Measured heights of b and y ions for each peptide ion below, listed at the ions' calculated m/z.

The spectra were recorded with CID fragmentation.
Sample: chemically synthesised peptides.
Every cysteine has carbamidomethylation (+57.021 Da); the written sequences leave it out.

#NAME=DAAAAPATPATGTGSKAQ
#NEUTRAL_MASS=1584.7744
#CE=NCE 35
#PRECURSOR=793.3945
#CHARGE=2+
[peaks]
258.108[6] (b3+); 329.146[9] (b4+); 346.208[1] (y3+); 400.183[26] (b5+); 433.241[1] (y4+); 459.238[1] (y10++); 490.262[3] (y5+); 497.235[1] (b6+); 509.762[1] (y11++); 545.280[1] (y12++);
568.273[4] (b7+); 591.310[2] (y6+); 593.807[44] (y13++); 629.325[21] (y14++); 648.331[5] (y7+); 664.844[6] (y15++); 669.320[17] (b8+); 684.841[1] (b16++); 700.362[6] (y16++); 720.360[6] (b17++);
735.881[1] (y17++); 749.379[10] (y8+); 766.373[1] (b9+); 820.416[1] (y9+); 837.410[5] (b10+); 917.469[40] (y10+); 938.458[3] (b11+); 995.479[1] (b12+); 1018.516[14] (y11+); 1089.553[2] (y12+);
1096.527[2] (b13+); 1153.548[1] (b14+); 1186.606[100] (y13+); 1240.580[1] (b15+); 1257.643[9] (y14+); 1328.680[1] (y15+); 1368.675[2] (b16+); 1399.718[1] (y16+); 1439.713[3] (b17+)

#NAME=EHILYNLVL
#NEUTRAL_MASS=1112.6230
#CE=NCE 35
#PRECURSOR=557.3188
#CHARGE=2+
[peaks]
231.170[4] (y2+); 247.142[1] (b4++); 267.109[1] (b2+); 344.254[1] (y3+); 380.193[1] (b3+); 442.237[19] (b7++); 458.297[1] (y4+); 491.771[100] (b8++); 492.797[3] (y8++); 493.277[3] (b4+);
621.361[1] (y5+); 656.340[2] (b5+); 734.445[1] (y6+); 770.383[1] (b6+); 847.529[1] (y7+); 883.467[20] (b7+); 982.536[6] (b8+); 984.588[1] (y8+)

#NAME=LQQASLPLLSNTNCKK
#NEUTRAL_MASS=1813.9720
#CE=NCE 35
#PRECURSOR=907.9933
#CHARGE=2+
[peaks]
275.208[1] (y2+); 370.208[2] (b3+); 435.238[1] (y3+); 441.246[2] (b4+); 482.748[1] (y8++); 528.278[2] (b5+); 539.290[1] (y9++); 549.281[2] (y4+); 587.816[2] (y10++); 641.362[7] (b6+);
644.358[1] (y11++); 650.329[2] (y5+); 687.874[2] (y12++); 723.393[3] (y13++); 738.414[1] (b7+); 764.372[6] (y6+); 787.422[12] (y14++); 851.404[21] (y7+); 851.451[21] (y15++); 851.499[21] (b8+);
964.488[12] (y8+); 964.583[12] (b9+); 1051.615[1] (b10+); 1077.572[4] (y9+); 1165.658[1] (b11+); 1174.625[100] (y10+); 1266.705[1] (b12+); 1287.709[13] (y11+); 1374.741[14] (y12+); 1380.748[1] (b13+);
1445.778[7] (y13+); 1540.779[1] (b14+); 1573.837[4] (y14+); 1668.874[1] (b15+)

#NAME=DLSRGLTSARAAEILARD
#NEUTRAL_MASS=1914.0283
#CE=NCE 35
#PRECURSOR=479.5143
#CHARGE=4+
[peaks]
181.095[1] (y3++); 229.118[12] (b2+); 236.629[1] (b4++); 237.637[17] (y4++); 265.140[1] (b5++); 290.146[3] (y2+); 294.179[9] (y5++); 316.150[1] (b3+); 321.682[8] (b6++); 353.196[1] (b10+++);
358.701[4] (y6++); 361.183[55] (y3+); 362.540[10] (y10+++); 372.206[13] (b7++); 391.551[2] (y11+++); 394.219[2] (y7++); 400.555[2] (b12+++); 415.722[3] (b8++); 425.233[18] (y12+++); 429.738[2] (y8++);
443.569[13] (b13+++); 451.241[10] (b9++); 462.928[1] (y13+++); 472.251[2] (b4+); 474.267[19] (y4+); 481.935[1] (y14+++); 507.788[2] (y9++); 529.273[3] (b5+); 529.291[3] (b10++); 533.969[3] (y15+++);
542.637[4] (b16+++); 543.307[9] (y10++); 562.980[70] (y16+++); 586.823[23] (y11++); 587.351[27] (y5+); 594.671[8] (b17+++); 600.328[4] (b12++); 600.674[4] (y17+++); 637.347[33] (y12++); 642.357[8] (b6+);
664.849[100] (b13++); 716.394[1] (y6+); 721.392[96] (b14++); 722.399[20] (y14++); 743.405[2] (b7+); 777.934[3] (b15++); 787.431[1] (y7+); 800.450[1] (y15++); 813.452[1] (b16++); 830.437[1] (b8+);
858.468[1] (y8+); 891.503[1] (b17++)

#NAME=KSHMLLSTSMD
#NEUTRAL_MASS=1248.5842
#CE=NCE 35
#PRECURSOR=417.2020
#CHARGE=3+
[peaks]
134.045[12] (y1+); 177.100[1] (b3++); 216.134[1] (b2+); 242.620[1] (b4++); 265.085[3] (y2+); 299.163[1] (b5++); 352.117[1] (y3+); 353.193[1] (b3+); 355.705[1] (b6++); 399.221[8] (b7++);
449.744[2] (b8++); 453.165[1] (y4+); 484.234[8] (b4+); 493.260[14] (b9++); 517.736[1] (y9++); 540.197[2] (y5+); 558.781[100] (b10++); 561.252[2] (y10++); 597.318[1] (b5+); 710.402[1] (b6+);
766.365[1] (y7+); 797.434[1] (b7+); 897.406[1] (y8+); 898.482[1] (b8+); 985.514[1] (b9+)

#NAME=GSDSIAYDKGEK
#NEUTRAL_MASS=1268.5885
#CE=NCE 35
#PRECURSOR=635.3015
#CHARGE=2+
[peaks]
260.088[3] (b3+); 276.155[2] (y2+); 333.177[9] (y3+); 347.120[9] (b4+); 370.185[1] (y6++); 405.703[2] (y7++); 460.204[9] (b5+); 461.272[28] (y4+); 462.245[6] (y8++); 469.217[1] (b9++);
497.727[1] (b10++); 505.761[29] (y9++); 531.241[4] (b6+); 562.249[1] (b11++); 563.275[14] (y10++); 576.299[15] (y5+); 606.791[6] (y11++); 694.304[4] (b7+); 739.362[39] (y6+); 809.331[13] (b8+);
810.399[100] (y7+); 923.483[17] (y8+); 937.426[2] (b9+); 994.448[3] (b10+); 1010.515[7] (y9+); 1123.490[16] (b11+); 1125.542[2] (y10+)

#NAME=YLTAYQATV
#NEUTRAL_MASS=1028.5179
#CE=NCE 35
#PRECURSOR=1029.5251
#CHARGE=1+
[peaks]
378.202[3] (b3+); 418.230[10] (y4+); 449.239[6] (b4+); 581.293[17] (y5+); 612.303[20] (b5+); 652.330[5] (y6+); 740.361[53] (b6+); 753.378[14] (y7+); 811.398[100] (b7+); 866.462[3] (y8+);
912.446[94] (b8+)

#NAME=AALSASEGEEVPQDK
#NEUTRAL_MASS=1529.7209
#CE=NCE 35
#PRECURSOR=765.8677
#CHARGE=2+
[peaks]
256.166[1] (b3+); 262.140[2] (y2+); 343.198[1] (b4+); 390.198[1] (y3+); 414.235[2] (b5+); 422.706[1] (y7++); 451.217[1] (y8++); 487.251[100] (y4+); 501.267[1] (b6+); 515.738[1] (y9++);
559.254[1] (y10++); 586.320[11] (y5+); 630.309[3] (b7+); 638.289[2] (y12++); 687.331[1] (b8+); 694.831[5] (y13++); 715.362[6] (y6+); 730.349[1] (y14++); 816.373[3] (b9+); 844.405[3] (y7+);
901.426[16] (y8+); 945.416[10] (b10+); 1030.469[5] (y9+); 1044.484[62] (b11+); 1117.501[12] (y10+); 1141.537[1] (b12+); 1188.538[4] (y11+); 1269.596[1] (b13+); 1275.570[4] (y12+); 1384.623[2] (b14+);
1388.654[1] (y13+)

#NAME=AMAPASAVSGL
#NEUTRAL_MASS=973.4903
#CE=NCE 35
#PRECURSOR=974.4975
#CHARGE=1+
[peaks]
274.122[1] (b3+); 276.155[1] (y3+); 371.175[2] (b4+); 375.224[1] (y4+); 442.212[9] (b5+); 446.261[1] (y5+); 529.244[9] (b6+); 533.293[7] (y6+); 600.281[26] (b7+); 604.330[1] (y7+);
699.349[75] (b8+); 701.383[100] (y8+); 772.420[40] (y9+); 786.381[35] (b9+); 843.403[32] (b10+); 903.460[1] (y10+)

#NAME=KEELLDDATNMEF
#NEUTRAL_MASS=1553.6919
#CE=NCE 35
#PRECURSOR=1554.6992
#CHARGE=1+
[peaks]
500.271[2] (b4+); 540.212[1] (y4+); 613.356[11] (b5+); 641.260[1] (y5+); 712.297[2] (y6+); 728.383[37] (b6+); 827.324[1] (y7+); 843.409[47] (b7+); 914.447[18] (b8+); 942.351[1] (y8+);
1015.494[21] (b9+); 1055.435[2] (y9+); 1129.537[25] (b10+); 1168.519[4] (y10+); 1260.578[55] (b11+); 1297.562[3] (y11+); 1389.620[100] (b12+); 1426.604[2] (y12+)

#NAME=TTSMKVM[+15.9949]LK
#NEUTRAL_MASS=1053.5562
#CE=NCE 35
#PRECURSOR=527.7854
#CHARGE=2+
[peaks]
203.103[12] (b2+); 260.197[5] (y2+); 275.139[1] (b5++); 290.135[5] (b3+); 317.701[2] (y5++); 383.222[3] (y6++); 398.191[1] (b7++); 407.232[9] (y3+); 421.175[7] (b4+); 426.738[100] (y7++);
454.733[1] (b8++); 477.262[23] (y8++); 506.301[53] (y4+); 549.270[2] (b5+); 634.396[31] (y5+); 648.339[7] (b6+); 765.436[20] (y6+); 795.374[5] (b7+); 852.468[53] (y7+); 908.458[10] (b8+);
953.516[1] (y8+)